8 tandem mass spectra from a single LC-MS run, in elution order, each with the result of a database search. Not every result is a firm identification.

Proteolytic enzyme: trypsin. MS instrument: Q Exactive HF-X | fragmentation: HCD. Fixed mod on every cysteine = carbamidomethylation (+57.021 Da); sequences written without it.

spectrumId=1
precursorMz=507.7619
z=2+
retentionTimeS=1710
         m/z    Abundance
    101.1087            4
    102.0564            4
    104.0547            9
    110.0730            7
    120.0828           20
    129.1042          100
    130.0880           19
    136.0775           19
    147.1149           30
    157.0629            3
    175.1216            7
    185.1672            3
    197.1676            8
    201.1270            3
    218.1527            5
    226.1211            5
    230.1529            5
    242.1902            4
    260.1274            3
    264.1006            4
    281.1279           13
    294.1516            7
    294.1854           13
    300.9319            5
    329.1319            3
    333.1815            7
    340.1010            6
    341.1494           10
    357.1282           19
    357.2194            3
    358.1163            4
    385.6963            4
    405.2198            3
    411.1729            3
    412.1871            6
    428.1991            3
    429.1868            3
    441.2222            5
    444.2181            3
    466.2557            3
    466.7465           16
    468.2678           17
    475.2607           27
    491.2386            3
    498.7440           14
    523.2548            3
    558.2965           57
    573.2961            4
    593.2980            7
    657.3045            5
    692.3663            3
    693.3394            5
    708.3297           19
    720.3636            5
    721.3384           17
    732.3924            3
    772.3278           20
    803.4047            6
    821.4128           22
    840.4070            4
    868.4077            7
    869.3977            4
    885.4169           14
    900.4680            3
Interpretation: KLDSEFM(+15.99)K via the M+1 peak - 99%
Chemical formula: C44H72N10O15S | Intensity explained: 53% | Protein match: CCA-adding enzyme (cca, A0A7Z8G4R5) | Observed mass: 1013.509 Da (M+1 peak) | Stretches of unproven order: S4-E5
Labelled peaks:
147.1149  y(1)
294.1516  y(2)
441.2222  y(3)
657.3045  y(5)
772.3278  y(6)
885.4169  y(7)
242.1902  b(2)
357.2194  b(3)
573.2961  b(5)
720.3636  b(6)
129.1042  y(1)-H2O
130.0880  y(1)-NH3
230.1529  y(2)-CH4SO
593.2980  y(5)-CH4SO
708.3297  y(6)-CH4SO
821.4128  y(7)-CH4SO
803.4047  b(7)-CH4SO
101.1087  a(1)
692.3663  a(6)
475.2607  parent-CH4SO++
498.7440  parent-NH3++
102.0564  imm(E)
104.0547  imm(M)
120.0828  imm(F)

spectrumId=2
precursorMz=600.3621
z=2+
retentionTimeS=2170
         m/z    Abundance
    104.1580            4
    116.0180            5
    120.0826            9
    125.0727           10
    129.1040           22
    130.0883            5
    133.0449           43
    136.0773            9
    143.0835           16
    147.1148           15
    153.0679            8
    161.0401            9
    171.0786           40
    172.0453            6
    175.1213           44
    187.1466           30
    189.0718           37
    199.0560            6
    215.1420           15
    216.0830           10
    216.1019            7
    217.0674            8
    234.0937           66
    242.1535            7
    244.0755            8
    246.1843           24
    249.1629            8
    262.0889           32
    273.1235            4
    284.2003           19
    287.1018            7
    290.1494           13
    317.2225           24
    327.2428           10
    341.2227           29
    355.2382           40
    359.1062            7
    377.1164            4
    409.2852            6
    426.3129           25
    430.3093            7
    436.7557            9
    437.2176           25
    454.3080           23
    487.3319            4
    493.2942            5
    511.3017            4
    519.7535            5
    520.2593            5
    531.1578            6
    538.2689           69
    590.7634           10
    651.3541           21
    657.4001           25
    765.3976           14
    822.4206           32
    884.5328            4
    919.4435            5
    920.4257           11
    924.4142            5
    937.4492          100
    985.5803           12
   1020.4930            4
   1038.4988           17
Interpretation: TLTNLPN(+0.98)GLKK - 45%
Observed mass: 1198.710 Da
Labelled peaks:
147.1148  y(1)
657.4001  y(6)
884.5328  y(8)
985.5803  y(9)
493.2942  y(9)++
215.1420  b(2)
129.1040  y(1)-H2O
130.0883  y(1)-NH3
187.1466  a(2)

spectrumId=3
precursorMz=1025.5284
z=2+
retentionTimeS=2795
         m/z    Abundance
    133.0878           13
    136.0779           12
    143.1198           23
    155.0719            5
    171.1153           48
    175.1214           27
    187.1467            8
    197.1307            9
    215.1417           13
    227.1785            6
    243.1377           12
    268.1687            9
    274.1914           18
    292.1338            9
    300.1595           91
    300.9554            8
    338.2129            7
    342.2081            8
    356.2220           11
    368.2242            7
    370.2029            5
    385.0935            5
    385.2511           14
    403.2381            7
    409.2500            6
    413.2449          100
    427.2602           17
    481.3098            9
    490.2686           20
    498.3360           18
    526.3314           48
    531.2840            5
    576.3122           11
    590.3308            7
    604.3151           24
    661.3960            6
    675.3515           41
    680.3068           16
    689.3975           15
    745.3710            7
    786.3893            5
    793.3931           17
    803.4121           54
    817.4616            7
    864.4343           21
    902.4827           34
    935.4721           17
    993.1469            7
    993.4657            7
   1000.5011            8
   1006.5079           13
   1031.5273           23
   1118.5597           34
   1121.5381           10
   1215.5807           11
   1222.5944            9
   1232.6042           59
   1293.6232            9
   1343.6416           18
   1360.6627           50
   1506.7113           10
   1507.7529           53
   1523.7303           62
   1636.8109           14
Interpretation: AVELLYQNSEVQANSEVR via the M+1 peak - 99%
Chemical formula: C87H141N25O32 | Intensity explained: 75% | Protein match: Regulatory protein YycH-like domain-containing protein (CKN69_02785, A0A5F0N311) | Observed mass: 2049.042 Da (M+1 peak) | Stretches of unproven order: A1-V2
Labelled peaks:
175.1214  y(1)
274.1914  y(2)
403.2381  y(3)
490.2686  y(4)
604.3151  y(5)
675.3515  y(6)
803.4121  y(7)
902.4827  y(8)
1031.5273  y(9)
1118.5597  y(10)
1232.6042  y(11)
1360.6627  y(12)
1523.7303  y(13)
1636.8109  y(14)
171.1153  b(2)
300.1595  b(3)
413.2449  b(4)
526.3314  b(5)
689.3975  b(6)
817.4616  b(7)
786.3893  y(7)-NH3
1215.5807  y(11)-NH3
1343.6416  y(12)-NH3
1506.7113  y(13)-NH3
143.1198  a(2)
385.2511  a(4)
498.3360  a(5)
215.1417  internal-EL-CO
227.1785  internal-LL
243.1377  internal-EL
292.1338  internal-YQ
338.2129  internal-ELL-H2O
342.2081  internal-VEL
356.2220  internal-ELL
136.0779  imm(Y)

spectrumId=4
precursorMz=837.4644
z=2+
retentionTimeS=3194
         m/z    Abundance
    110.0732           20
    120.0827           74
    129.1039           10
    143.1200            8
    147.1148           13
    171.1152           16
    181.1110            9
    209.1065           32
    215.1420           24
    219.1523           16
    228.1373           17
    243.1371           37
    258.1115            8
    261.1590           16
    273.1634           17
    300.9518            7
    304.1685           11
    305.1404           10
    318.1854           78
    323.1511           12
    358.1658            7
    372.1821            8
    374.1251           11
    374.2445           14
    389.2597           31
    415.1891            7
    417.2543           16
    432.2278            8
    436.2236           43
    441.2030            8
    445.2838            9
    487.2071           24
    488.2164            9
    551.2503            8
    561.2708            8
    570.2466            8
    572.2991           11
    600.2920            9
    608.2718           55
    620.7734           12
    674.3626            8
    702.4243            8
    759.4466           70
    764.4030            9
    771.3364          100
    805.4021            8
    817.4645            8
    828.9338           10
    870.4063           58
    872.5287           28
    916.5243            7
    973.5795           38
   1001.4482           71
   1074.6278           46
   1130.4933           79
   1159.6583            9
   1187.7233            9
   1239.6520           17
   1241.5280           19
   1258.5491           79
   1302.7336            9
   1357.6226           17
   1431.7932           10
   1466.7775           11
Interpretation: (+27.99)-ITEDLTTIGTNLGGIK - 80%
Observed mass: 1672.914 Da
Labelled peaks:
147.1148  y(1)
374.2445  y(4)
702.4243  y(7)
759.4466  y(8)
872.5287  y(9)
973.5795  y(10)
1074.6278  y(11)
1187.7233  y(12)
1302.7336  y(13)
1431.7932  y(14)
243.1371  b(2)
372.1821  b(3)
487.2071  b(4)
600.2920  b(5)
129.1039  y(1)-H2O
215.1420  a(2)
572.2991  a(5)
228.1373  internal-LGG
358.1658  internal-EDL

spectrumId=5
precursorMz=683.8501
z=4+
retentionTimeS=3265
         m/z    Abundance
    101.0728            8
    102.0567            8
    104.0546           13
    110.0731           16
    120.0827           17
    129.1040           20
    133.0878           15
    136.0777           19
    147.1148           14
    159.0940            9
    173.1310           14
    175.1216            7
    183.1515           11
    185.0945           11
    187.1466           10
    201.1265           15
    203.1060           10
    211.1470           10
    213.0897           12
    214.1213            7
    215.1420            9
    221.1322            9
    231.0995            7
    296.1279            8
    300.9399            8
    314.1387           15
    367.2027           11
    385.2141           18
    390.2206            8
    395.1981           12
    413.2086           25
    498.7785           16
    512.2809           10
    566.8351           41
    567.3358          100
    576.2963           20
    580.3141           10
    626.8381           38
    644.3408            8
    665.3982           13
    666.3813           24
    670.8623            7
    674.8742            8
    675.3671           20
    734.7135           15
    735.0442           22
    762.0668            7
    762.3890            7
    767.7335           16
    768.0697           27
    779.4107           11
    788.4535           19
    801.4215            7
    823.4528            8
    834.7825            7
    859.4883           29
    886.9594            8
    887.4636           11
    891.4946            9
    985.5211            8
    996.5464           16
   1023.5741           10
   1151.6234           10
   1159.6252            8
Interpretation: ETTVVWDKN(+0.98)TGMPIYHALVWQSR - 60% or ETTVVWDKNTGMPIYHALVWQSR via the M+1 peak - 30%
The 1 Da shift has two readings: isotope or deamidation.
Protein match: Glycerol kinase (glpK, A0AAW8RBP6) | Observed mass: 2731.371 Da
Labelled peaks (top candidate):
175.1216  y(1)
390.2206  y(3)
576.2963  y(4)
675.3671  y(5)
788.4535  y(6)
859.4883  y(7)
996.5464  y(8)
498.7785  y(8)++
1159.6252  y(9)
580.3141  y(9)++
779.4107  y(13)++
887.4636  y(15)++
735.0442  y(18)+++
768.0697  y(19)+++
834.7825  y(21)+++
231.0995  b(2)
213.0897  b(2)-H2O
314.1387  b(3)-H2O
413.2086  b(4)-H2O
512.2809  b(5)-H2O
102.0567  a(1)
203.1060  a(2)
101.0728  imm(Q)
104.0546  imm(M)
110.0731  imm(H)
136.0777  imm(Y)
159.0940  imm(W)

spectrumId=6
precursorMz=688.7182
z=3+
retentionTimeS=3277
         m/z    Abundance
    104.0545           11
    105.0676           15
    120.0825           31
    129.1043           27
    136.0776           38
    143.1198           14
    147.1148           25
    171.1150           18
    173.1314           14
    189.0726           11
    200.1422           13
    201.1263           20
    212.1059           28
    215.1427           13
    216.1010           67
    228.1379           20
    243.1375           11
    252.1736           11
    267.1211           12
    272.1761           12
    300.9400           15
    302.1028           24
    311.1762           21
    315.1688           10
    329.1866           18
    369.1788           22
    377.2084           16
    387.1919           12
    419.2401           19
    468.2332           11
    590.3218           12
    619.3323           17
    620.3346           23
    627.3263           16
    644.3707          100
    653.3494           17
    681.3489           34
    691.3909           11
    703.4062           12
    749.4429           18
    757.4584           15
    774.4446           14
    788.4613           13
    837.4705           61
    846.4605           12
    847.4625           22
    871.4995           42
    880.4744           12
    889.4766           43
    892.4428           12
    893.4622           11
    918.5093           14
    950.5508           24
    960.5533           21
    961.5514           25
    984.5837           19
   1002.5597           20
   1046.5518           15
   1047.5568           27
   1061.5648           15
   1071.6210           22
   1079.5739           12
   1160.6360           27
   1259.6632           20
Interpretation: DKIFITGNTAIDALNETVK via the M+1 peak - 90%
Chemical formula: C91H151N23O31 | Intensity explained: 12% | Observed mass: 2063.133 Da (M+1 peak) | Stretches of unproven order: D1-A10, I11-D12, N15-V18
Labelled peaks:
147.1148  y(1)
590.3218  y(5)
703.4062  y(6)
774.4446  y(7)
1002.5597  y(9)
1061.5648  b(10)
129.1043  y(1)-H2O
120.0825  imm(F)

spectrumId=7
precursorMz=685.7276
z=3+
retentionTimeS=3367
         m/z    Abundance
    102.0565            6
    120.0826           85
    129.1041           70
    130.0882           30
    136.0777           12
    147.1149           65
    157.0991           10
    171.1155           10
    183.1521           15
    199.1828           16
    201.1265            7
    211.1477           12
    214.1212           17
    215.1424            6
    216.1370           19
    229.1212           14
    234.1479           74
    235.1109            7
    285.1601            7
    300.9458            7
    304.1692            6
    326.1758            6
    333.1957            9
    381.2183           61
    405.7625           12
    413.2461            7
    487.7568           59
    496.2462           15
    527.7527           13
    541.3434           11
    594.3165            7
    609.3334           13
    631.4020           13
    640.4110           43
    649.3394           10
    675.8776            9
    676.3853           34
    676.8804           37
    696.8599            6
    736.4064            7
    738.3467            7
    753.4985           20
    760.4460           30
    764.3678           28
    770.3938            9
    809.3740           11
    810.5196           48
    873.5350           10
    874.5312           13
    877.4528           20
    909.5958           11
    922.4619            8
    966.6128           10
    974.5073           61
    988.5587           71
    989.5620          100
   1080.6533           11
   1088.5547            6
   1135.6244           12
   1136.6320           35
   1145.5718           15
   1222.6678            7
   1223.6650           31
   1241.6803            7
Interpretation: KVELAVIGVGNPLDNTTWK via the M+1 peak - 99%
Chemical formula: C93H152N24O28 | Intensity explained: 41% | Protein match: Sugar-binding protein (CKN69_08870, A0A2R7ZVK7) | Observed mass: 2054.161 Da (M+1 peak) | Stretches of unproven order: K1-A5, N15-T17
Labelled peaks:
147.1149  y(1)
333.1957  y(2)
649.3394  y(5)
764.3678  y(6)
877.4528  y(7)
974.5073  y(8)
487.7568  y(8)++
1088.5547  y(9)
1145.5718  y(10)
541.3434  b(5)
640.4110  b(6)
753.4985  b(7)
810.5196  b(8)
405.7625  b(8)++
909.5958  b(9)
966.6128  b(10)
1080.6533  b(11)
129.1041  y(1)-H2O
130.0882  y(1)-NH3
211.1477  b(2)-NH3
214.1212  internal-GVG
326.1758  internal-PLD
413.2461  internal-VELA
102.0565  imm(E)

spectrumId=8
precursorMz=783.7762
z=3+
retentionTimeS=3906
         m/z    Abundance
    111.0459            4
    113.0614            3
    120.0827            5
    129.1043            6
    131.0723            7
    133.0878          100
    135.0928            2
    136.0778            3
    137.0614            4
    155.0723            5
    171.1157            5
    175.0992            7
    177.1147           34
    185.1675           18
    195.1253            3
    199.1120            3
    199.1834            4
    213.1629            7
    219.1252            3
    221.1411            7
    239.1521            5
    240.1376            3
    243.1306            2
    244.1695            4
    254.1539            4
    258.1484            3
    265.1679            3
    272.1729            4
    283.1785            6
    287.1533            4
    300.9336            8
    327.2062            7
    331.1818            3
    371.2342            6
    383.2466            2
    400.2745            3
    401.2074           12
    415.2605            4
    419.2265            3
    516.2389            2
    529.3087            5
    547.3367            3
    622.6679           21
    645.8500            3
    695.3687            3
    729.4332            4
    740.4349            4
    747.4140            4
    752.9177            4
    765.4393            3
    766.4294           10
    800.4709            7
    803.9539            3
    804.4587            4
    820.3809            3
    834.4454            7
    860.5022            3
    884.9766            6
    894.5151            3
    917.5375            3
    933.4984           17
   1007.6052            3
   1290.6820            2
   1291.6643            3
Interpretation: DTEGLLILTNDGVLAHELLSPK via the M+1 peak - 85%
Chemical formula: C104H174N26O35 | Intensity explained: 7% | Observed mass: 2348.307 Da (M+1 peak) | Stretches of unproven order: D1-L5, T9-V13, A15-S20, P21-K22
Labelled peaks:
244.1695  y(2)
894.5151  y(8)
1007.6052  y(9)
747.4140  y(14)++
803.9539  y(15)++
860.5022  y(16)++
516.2389  b(5)
129.1043  y(1)-H2O
804.4587  y(15)++ M+1